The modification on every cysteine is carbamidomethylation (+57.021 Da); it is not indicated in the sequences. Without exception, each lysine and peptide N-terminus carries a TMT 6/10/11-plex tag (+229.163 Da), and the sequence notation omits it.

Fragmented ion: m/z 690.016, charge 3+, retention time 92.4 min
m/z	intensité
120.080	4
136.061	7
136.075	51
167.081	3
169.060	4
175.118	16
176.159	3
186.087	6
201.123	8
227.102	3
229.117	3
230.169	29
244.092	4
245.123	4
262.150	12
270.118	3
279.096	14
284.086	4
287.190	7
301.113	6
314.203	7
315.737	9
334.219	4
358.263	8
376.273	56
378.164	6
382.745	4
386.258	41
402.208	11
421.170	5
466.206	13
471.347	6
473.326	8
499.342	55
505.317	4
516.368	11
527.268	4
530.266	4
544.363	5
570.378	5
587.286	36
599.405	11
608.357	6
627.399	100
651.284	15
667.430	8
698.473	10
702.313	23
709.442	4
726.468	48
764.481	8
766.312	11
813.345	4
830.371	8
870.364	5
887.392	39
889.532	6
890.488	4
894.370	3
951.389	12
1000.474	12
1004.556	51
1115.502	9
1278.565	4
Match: GVIQVYDLGQDGQGM[Oxidation]SR
Est. probability: 99%
PTMs: oxidation on M15 | Molecular formula: C84[13C]4H143N24[15N]O30S | Calculated mass: 2067.0258 Da | Cleavages seen: 14 of 16 | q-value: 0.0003 | Organism: Homo sapiens
Identified fragments: 136.075 imm(Y) | 175.118 y(1) | 186.087 GQ internal | 201.123 DL-CO internal | 229.117 DL internal | 230.169 whole tag | 244.092 QD internal | 245.123 y(2)-NH3 | 262.150 y(2) | 279.096 YD internal | 287.190 b(1) | 301.113 GQD internal | 358.263 a(2) | 378.164 VYD internal | 386.258 b(2) | 402.208 y(4)-CH4SO | 466.206 y(4) | 471.347 a(3) | 499.342 b(3) | 530.266 y(5)-CH4SO | 587.286 y(6)-CH4SO | 599.405 a(4) | 627.399 b(4) | 651.284 y(6) | 698.473 a(5) | 702.313 y(7)-CH4SO | 709.442 b(5)-NH3 | 726.468 b(5) | 766.312 y(7) | 830.371 y(8)-CH4SO | 887.392 y(9)-CH4SO | 889.532 b(6) | 894.370 y(8) | 951.389 y(9) | 1000.474 y(10)-CH4SO | 1004.556 b(7) | 1115.502 y(11)-CH4SO | 1278.565 y(12)-CH4SO

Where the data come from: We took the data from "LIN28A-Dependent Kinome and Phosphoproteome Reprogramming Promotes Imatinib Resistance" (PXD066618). The specimen is from Homo sapiens. Experimental condition: material: cells; medium: IMDM with GlutaMAX and 10% fetal bovine serum; extract: pSer/pThr phosphopeptides (Ti4+-IMAC). The peptides result from digestion with trypsin. For these measurements the instrument was Q Exactive Plus and fragmentation was done by HCD.